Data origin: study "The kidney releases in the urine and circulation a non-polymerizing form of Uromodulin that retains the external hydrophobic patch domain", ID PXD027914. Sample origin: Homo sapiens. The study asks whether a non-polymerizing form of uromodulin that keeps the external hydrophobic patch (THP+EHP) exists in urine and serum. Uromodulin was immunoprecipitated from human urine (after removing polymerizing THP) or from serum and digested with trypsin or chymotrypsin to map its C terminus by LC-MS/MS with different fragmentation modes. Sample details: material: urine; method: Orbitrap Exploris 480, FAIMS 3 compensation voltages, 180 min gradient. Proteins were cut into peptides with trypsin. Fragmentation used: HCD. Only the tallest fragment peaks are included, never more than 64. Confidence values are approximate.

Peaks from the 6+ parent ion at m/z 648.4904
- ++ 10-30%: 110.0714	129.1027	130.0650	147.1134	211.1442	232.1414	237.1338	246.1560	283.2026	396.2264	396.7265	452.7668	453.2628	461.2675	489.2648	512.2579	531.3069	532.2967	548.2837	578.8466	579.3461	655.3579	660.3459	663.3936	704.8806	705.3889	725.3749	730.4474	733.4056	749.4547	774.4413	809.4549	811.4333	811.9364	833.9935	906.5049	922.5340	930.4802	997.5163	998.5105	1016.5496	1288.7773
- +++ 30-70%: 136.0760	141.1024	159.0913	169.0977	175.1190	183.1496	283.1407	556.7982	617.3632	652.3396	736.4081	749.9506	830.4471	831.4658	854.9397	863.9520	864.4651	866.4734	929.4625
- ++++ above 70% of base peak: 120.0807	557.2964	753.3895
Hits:
* REHSLIKPYQGVGSSSMPLWDFQGSTMLTSQYVR, high
Modified residues: none; Chemical formula: C172H265N47O52S2; Monoisotopic mass: 3884.8978 Da; Error: +0.2 ppm; Protein: Vesicular integral-membrane protein VIP36 (LMAN2, Q12907); Protein positions: 56-89; Residues the ladder does not order: R1-I6, K7-G11, P18-T26, S30-V33
Fragment annotation:
y1 175.1190
y5 652.3396
y6 753.3895
y7 866.4734
y8 997.5163
b6 736.4081
b11^2 655.3579
b12^2 704.8806
b13^2 733.4056
b13^3 489.2648
b16^2 863.9520
b17^2 929.4625
y4-17 548.2837
b15-18^2 811.4333
b16-18^2 854.9397
imm H 110.0714
imm F 120.0807
imm Y 136.0760
imm W 159.0913
b15-18^2 iso1 811.9364